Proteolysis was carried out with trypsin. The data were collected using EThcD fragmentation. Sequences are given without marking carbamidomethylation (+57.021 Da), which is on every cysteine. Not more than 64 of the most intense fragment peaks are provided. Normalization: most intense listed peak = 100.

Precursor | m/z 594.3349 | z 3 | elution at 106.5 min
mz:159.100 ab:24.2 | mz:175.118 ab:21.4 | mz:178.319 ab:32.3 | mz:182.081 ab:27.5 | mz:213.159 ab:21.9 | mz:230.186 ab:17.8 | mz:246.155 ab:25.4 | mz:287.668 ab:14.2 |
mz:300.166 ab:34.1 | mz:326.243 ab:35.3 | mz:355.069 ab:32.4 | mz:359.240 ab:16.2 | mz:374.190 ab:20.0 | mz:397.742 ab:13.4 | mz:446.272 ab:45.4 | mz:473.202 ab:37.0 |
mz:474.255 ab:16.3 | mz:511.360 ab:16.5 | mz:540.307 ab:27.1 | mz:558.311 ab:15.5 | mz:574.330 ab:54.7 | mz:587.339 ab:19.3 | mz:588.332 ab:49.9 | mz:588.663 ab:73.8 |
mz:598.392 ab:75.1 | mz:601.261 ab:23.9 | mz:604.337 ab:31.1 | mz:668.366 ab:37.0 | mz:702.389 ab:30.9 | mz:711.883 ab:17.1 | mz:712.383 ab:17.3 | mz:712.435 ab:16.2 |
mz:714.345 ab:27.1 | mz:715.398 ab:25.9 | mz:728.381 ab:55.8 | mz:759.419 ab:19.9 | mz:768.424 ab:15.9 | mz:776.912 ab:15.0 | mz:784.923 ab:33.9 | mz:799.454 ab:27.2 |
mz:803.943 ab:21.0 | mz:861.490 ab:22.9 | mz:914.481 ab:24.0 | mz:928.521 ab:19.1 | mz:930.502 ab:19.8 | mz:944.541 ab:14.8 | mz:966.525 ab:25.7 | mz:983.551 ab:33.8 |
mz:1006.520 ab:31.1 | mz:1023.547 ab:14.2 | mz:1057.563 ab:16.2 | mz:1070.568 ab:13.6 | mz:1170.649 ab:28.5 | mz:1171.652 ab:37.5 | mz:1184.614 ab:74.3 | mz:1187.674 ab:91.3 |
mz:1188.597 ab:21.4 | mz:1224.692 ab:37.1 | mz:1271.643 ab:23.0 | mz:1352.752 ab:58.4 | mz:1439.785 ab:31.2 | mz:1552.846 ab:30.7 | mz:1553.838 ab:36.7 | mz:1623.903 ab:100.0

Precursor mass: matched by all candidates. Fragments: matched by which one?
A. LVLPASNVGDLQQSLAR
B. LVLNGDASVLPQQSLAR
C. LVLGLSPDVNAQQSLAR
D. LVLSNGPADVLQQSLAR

Final answer: A, LVLPASNVGDLQQSLAR. Matching the b, y, c and z ions to the spectrum gives 30 for A, 21 for B, 20 for C and 23 for D.

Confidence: 0.99
Fragment annotation:
ion	m/z
z1	159.100
y1	175.118
b2	213.159
c2	230.186
y2	246.155
y5^2	287.668
b3	326.243
y3	359.240
y4	446.272
c5	511.360
z5	558.311
y5	574.330
prec-H2O^3	588.332
prec-NH3^3	588.663
c6	598.392
y6	702.389
c7	712.435
y14^2	728.381
z15^2	776.912
y15^2	784.923
z7	799.454
z8	914.481
y8	930.502
b10	966.525
c10	983.551
z10	1070.568
z11	1184.614
c12	1224.692
z12	1271.643
c13	1352.752
c14	1439.785
c16	1623.903